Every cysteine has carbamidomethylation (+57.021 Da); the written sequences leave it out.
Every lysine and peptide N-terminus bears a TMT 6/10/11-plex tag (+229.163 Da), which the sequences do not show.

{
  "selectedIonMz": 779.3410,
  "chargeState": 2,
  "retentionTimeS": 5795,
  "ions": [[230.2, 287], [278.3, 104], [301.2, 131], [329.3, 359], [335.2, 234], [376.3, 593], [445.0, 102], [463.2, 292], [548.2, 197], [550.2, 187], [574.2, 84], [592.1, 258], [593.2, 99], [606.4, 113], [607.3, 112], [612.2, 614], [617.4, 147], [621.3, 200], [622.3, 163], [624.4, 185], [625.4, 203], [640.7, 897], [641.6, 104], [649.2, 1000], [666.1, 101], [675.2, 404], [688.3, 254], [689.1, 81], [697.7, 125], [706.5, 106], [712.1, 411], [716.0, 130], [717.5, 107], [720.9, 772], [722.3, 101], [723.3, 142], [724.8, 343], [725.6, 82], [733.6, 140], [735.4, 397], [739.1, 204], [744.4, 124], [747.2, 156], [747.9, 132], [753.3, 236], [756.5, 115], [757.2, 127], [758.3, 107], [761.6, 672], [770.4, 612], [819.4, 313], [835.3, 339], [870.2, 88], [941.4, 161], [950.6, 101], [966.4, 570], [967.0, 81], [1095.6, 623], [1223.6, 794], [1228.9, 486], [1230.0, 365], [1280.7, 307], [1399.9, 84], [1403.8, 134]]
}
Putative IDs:
1) VCQAM[Oxidation]MEQGCV - 55%
2) VCQAMM[Oxidation]EQGCV - 40%
Positional isomers that this scan does not fully resolve.
Ion assignments (first sequence): y2 (278.3), a1 (301.2), b1 (329.3), y3 (335.2), y4-H2O (445.0), y4 (463.2), y5-H2O (574.2), y5 (592.1), y5 M+1 (593.2), b3 (617.4), b4 (688.3), b4 M+1 (689.1), y6 (723.3), prec-H2O²⁺ (770.4), b5 (835.3), y7 (870.2), y8 (941.4), b6 (966.4), b7 (1095.6), b8 (1223.6), b9 (1280.7)

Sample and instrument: Sample origin: Paratrimastix pyriformis. Recorded for this sample: material: cells; tmt channels: differential centrifugation subcellular fractions (LOPIT). Enzymatic digestion was performed using trypsin. The peptide ions were fragmented by CID; the mass spectrometer was Orbitrap Fusion. Fragment m/z values are accurate only to about 0.5.